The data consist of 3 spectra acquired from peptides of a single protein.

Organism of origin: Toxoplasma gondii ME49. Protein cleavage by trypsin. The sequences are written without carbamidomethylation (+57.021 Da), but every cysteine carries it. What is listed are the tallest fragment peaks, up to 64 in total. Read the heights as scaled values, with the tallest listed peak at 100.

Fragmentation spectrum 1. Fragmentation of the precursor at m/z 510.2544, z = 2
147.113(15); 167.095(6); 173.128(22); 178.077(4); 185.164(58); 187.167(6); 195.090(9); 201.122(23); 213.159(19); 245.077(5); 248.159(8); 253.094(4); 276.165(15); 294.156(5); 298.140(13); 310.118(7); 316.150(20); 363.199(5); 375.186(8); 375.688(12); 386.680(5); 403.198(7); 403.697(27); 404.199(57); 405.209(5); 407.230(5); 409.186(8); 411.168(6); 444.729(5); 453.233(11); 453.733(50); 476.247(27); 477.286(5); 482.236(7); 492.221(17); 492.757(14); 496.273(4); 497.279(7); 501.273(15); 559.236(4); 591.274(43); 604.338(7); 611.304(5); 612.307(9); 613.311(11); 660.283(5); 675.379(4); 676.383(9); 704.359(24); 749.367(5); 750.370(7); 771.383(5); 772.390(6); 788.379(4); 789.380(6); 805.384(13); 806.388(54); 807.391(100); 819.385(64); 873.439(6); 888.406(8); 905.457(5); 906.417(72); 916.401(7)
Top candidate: LSDLDAETR
P(correct): 99%
What each peak is:
147.113(15) [unassigned]; 167.095(6) [unassigned]; 173.128(22) [a2]; 178.077(4) [unassigned]; 185.164(58) [unassigned]; 187.167(6) [unassigned]; 195.090(9) [unassigned]; 201.122(23) [b2]; 213.159(19) [unassigned]; 245.077(5) [unassigned]; 248.159(8) [unassigned]; 253.094(4) [unassigned]; 276.165(15) [y2]; 294.156(5) [unassigned]; 298.140(13) [b3-18]; 310.118(7) [unassigned]; 316.150(20) [b3]; 363.199(5) [unassigned]; 375.186(8) [unassigned]; 375.688(12) [unassigned]; 386.680(5) [unassigned]; 403.198(7) [unassigned]; 403.697(27) [unassigned]; 404.199(57) [unassigned]; 405.209(5) [y3]; 407.230(5) [unassigned]; 409.186(8) [unassigned]; 411.168(6) [unassigned]; 444.729(5) [unassigned]; 453.233(11) [unassigned]; 453.733(50) [unassigned]; 476.247(27) [y4]; 477.286(5) [unassigned]; 482.236(7) [unassigned]; 492.221(17) [unassigned]; 492.757(14) [unassigned]; 496.273(4) [unassigned]; 497.279(7) [unassigned]; 501.273(15) [unassigned]; 559.236(4) [unassigned]; 591.274(43) [y5]; 604.338(7) [unassigned]; 611.304(5) [unassigned]; 612.307(9) [unassigned]; 613.311(11) [unassigned]; 660.283(5) [unassigned]; 675.379(4) [unassigned]; 676.383(9) [unassigned]; 704.359(24) [y6]; 749.367(5) [unassigned]; 750.370(7) [unassigned]; 771.383(5) [unassigned]; 772.390(6) [unassigned]; 788.379(4) [unassigned]; 789.380(6) [unassigned]; 805.384(13) [unassigned]; 806.388(54) [unassigned]; 807.391(100) [unassigned]; 819.385(64) [y7]; 873.439(6) [unassigned]; 888.406(8) [y8-18]; 905.457(5) [unassigned]; 906.417(72) [y8]; 916.401(7) [unassigned]

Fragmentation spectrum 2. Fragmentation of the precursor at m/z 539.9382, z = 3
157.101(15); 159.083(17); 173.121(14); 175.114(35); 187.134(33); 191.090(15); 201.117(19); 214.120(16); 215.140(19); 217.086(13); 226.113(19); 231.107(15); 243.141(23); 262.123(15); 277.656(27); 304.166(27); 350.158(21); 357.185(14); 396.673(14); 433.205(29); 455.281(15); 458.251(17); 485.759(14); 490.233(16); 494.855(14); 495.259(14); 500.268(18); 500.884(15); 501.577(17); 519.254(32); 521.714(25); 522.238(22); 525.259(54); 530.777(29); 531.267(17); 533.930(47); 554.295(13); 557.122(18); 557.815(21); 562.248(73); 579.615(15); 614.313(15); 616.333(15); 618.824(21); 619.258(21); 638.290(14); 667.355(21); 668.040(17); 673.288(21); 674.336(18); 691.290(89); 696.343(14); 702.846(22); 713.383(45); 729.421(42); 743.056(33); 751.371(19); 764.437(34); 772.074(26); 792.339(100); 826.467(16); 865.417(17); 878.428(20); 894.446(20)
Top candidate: VNKIEELTEEEER
P(correct): 99%
What each peak is:
157.101(15) [unassigned]; 159.083(17) [unassigned]; 173.121(14) [unassigned]; 175.114(35) [unassigned]; 187.134(33) [unassigned]; 191.090(15) [unassigned]; 201.117(19) [unassigned]; 214.120(16) [b2]; 215.140(19) [unassigned]; 217.086(13) [unassigned]; 226.113(19) [unassigned]; 231.107(15) [unassigned]; 243.141(23) [unassigned]; 262.123(15) [unassigned]; 277.656(27) [unassigned]; 304.166(27) [unassigned]; 350.158(21) [unassigned]; 357.185(14) [unassigned]; 396.673(14) [y6^2]; 433.205(29) [y3]; 455.281(15) [unassigned]; 458.251(17) [unassigned]; 485.759(14) [unassigned]; 490.233(16) [unassigned]; 494.855(14) [unassigned]; 495.259(14) [unassigned]; 500.268(18) [unassigned]; 500.884(15) [unassigned]; 501.577(17) [unassigned]; 519.254(32) [unassigned]; 521.714(25) [unassigned]; 522.238(22) [unassigned]; 525.259(54) [unassigned]; 530.777(29) [unassigned]; 531.267(17) [unassigned]; 533.930(47) [precursor-18^3]; 554.295(13) [unassigned]; 557.122(18) [unassigned]; 557.815(21) [unassigned]; 562.248(73) [y4]; 579.615(15) [unassigned]; 614.313(15) [unassigned]; 616.333(15) [unassigned]; 618.824(21) [unassigned]; 619.258(21) [unassigned]; 638.290(14) [unassigned]; 667.355(21) [unassigned]; 668.040(17) [unassigned]; 673.288(21) [unassigned]; 674.336(18) [unassigned]; 691.290(89) [y5]; 696.343(14) [unassigned]; 702.846(22) [y11^2]; 713.383(45) [b6]; 729.421(42) [unassigned]; 743.056(33) [unassigned]; 751.371(19) [unassigned]; 764.437(34) [unassigned]; 772.074(26) [unassigned]; 792.339(100) [y6]; 826.467(16) [b7]; 865.417(17) [unassigned]; 878.428(20) [unassigned]; 894.446(20) [unassigned]

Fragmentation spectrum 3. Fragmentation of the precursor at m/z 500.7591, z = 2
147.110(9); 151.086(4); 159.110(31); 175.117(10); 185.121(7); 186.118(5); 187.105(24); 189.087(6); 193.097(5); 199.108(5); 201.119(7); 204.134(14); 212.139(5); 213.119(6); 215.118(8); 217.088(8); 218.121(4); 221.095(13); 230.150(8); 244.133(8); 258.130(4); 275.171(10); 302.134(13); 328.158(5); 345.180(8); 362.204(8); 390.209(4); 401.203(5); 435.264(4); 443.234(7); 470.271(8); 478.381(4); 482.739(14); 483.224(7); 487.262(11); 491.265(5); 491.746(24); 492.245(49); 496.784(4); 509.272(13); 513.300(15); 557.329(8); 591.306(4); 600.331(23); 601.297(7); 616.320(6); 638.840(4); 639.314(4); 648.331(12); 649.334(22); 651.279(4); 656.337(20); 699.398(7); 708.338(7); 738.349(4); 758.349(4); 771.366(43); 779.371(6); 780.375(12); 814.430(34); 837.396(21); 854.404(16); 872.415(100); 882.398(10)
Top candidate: KTDFFSAGK
P(correct): 99%
What each peak is:
147.110(9) [unassigned]; 151.086(4) [unassigned]; 159.110(31) [unassigned]; 175.117(10) [unassigned]; 185.121(7) [unassigned]; 186.118(5) [unassigned]; 187.105(24) [y2-17]; 189.087(6) [unassigned]; 193.097(5) [unassigned]; 199.108(5) [unassigned]; 201.119(7) [unassigned]; 204.134(14) [y2]; 212.139(5) [b2-18]; 213.119(6) [unassigned]; 215.118(8) [unassigned]; 217.088(8) [unassigned]; 218.121(4) [unassigned]; 221.095(13) [unassigned]; 230.150(8) [b2]; 244.133(8) [unassigned]; 258.130(4) [unassigned]; 275.171(10) [y3]; 302.134(13) [unassigned]; 328.158(5) [unassigned]; 345.180(8) [b3]; 362.204(8) [y4]; 390.209(4) [unassigned]; 401.203(5) [unassigned]; 435.264(4) [unassigned]; 443.234(7) [unassigned]; 470.271(8) [unassigned]; 478.381(4) [unassigned]; 482.739(14) [unassigned]; 483.224(7) [unassigned]; 487.262(11) [unassigned]; 491.265(5) [y5-18]; 491.746(24) [unassigned]; 492.245(49) [b4]; 496.784(4) [unassigned]; 509.272(13) [y5]; 513.300(15) [unassigned]; 557.329(8) [unassigned]; 591.306(4) [unassigned]; 600.331(23) [unassigned]; 601.297(7) [unassigned]; 616.320(6) [unassigned]; 638.840(4) [unassigned]; 639.314(4) [b5]; 648.331(12) [unassigned]; 649.334(22) [unassigned]; 651.279(4) [unassigned]; 656.337(20) [y6]; 699.398(7) [unassigned]; 708.338(7) [b6-18]; 738.349(4) [unassigned]; 758.349(4) [unassigned]; 771.366(43) [y7]; 779.371(6) [b7-18]; 780.375(12) [unassigned]; 814.430(34) [unassigned]; 837.396(21) [unassigned]; 854.404(16) [b8]; 872.415(100) [y8]; 882.398(10) [unassigned]

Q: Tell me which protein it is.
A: Nuclear migration protein nudC (TGME49_233680, A0A125YI33).

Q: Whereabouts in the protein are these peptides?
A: KTDFFSAGK (43-51), VNKIEELTEEEER (108-120), LSDLDAETR (280-288).

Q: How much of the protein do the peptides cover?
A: Coverage 9% (31/347 residues).